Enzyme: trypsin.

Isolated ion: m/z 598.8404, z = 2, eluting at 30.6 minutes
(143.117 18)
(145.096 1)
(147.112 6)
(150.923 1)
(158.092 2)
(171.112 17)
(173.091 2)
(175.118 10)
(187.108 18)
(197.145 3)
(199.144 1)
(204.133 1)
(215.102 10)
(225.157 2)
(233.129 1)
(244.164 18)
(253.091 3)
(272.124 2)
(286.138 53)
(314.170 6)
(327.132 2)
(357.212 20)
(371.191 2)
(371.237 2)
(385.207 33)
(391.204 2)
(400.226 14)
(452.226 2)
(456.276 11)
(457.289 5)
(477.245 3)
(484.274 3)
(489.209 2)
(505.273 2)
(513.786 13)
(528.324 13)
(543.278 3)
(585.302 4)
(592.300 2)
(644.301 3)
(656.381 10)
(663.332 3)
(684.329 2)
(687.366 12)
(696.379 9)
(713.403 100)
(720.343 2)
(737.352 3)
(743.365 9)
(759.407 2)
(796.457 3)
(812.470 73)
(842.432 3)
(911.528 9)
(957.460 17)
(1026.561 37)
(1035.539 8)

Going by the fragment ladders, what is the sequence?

Precursor neutral mass is 1195.666 Da (m/z 598.8404, charge state 2+).

y fragments, read from the C-terminus, starting with one water and one proton (19.018):
y1 147.112: +128.094 = K
y2 244.164: +97.052 = P
y4 457.289: +213.125 = possibly G + R, or N + V (order not shown)
y5 528.324: +71.035 = A
y6 656.381: +128.057 = Q
y7 713.403: +57.022 = G
y8 812.470: +99.067 = V
y10 1026.561: +214.091 = possibly D + V (order not shown)
Step from the last y ion to MH+: 170.11 = possibly A + V, or G + L/I (order not shown)

The b series is read from the N-terminus and starts from a proton (1.007):
b2 171.112: +170.105 = possibly A + V, or G + L/I (order not shown)
b3 286.138: +115.026 = D
b4 385.207: +99.069 = V
b5 484.274: +99.067 = V

What the steps support is [170.105 Da]DVVGQA[213.125 Da]PK; they leave the rest open.

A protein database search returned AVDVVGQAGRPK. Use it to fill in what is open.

AV weighs 170.106, for the gap of 170.105.
GR weighs 213.123, for the gap of 213.125.
Peptide mass: 1195.667 Da (calculated).

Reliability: very strong
Assigned peaks: 143.117 (a2); 147.112 (y1); 171.112 (b2); 187.108 (internal VD-CO); 199.144 (internal VV); 215.102 (internal VD); 244.164 (y2); 286.138 (b3); 314.170 (internal VDV); 357.212 (a4); 371.191 (internal DVVG); 385.207 (b4); 456.276 (y9 2+); 457.289 (y4); 484.274 (b5); 505.273 (y10-NH3 2+); 513.786 (y10 2+); 528.324 (y5); 656.381 (y6); 696.379 (y7-NH3); 713.403 (y7); 812.470 (y8); 1026.561 (y10)